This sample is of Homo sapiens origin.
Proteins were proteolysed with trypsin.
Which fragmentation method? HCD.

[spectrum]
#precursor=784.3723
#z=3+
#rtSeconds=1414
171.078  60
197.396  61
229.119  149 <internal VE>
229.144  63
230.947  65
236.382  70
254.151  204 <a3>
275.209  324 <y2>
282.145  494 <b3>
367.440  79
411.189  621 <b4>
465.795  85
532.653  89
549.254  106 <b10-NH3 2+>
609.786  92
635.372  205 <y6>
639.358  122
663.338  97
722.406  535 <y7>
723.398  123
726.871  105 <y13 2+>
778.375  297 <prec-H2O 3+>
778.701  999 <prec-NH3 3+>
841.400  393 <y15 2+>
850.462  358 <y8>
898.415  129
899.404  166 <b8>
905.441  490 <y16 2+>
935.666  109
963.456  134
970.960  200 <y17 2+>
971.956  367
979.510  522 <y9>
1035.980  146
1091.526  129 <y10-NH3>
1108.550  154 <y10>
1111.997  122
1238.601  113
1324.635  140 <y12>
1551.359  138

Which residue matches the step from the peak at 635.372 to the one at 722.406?
Gap: 87.034 | Match: serine (S) | Residue mass: 87.032

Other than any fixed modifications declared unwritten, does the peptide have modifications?
Yes (cyclisation to pyroglutamate on the N-terminus).

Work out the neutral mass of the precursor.
M = (m/z − 1.00728) × 3 = 2350.095 Da.

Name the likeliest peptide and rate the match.
(pyro)-QAVEMKNDKSEEEQSSSSVKK
Confidence in the match: almost certain, 99%

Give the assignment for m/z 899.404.
At m/z 899.404: b8, corresponding to the first 8 residues (QAVEMKND), charge 1+.

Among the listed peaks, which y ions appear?
y2, y6, y7, y8, y9, y10, y12, y13, y15, y16 and y17.

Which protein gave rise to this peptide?
Heterogeneous nuclear ribonucleoproteins C1/C2 (HNRNPC, P07910), residues 224 to 244.